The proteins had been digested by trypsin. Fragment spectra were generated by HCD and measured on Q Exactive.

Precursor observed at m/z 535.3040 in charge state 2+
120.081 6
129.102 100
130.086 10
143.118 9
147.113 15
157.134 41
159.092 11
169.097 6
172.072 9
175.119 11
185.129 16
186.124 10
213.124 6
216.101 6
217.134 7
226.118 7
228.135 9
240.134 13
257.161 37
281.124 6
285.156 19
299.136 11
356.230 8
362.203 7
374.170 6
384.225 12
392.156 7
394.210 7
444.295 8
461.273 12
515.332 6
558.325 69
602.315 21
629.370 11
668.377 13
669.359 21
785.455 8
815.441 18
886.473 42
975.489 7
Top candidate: GGGLVQPGGSLK - firm, 99%
Molecular formula: C46H80N14O15
Monoisotopic mass: 1068.5928 Da
Cleavages seen: 6 of 11
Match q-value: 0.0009
Measured neutral mass: 1068.593 Da
Specificity: one end was not made by the enzyme
Order taken from the database: G8-L11
Assigned peaks:
  129.102 y1-H2O
  130.086 y1-NH3
  147.113 y1
  172.072 b3
  228.135 int. GGL
  257.161 a4
  285.156 b4
  299.136 int. PGGS
  356.230 a5
  384.225 b5
  461.273 y5
  558.325 y6
  668.377 y7-H2O
  669.359 y7-NH3
  785.455 y8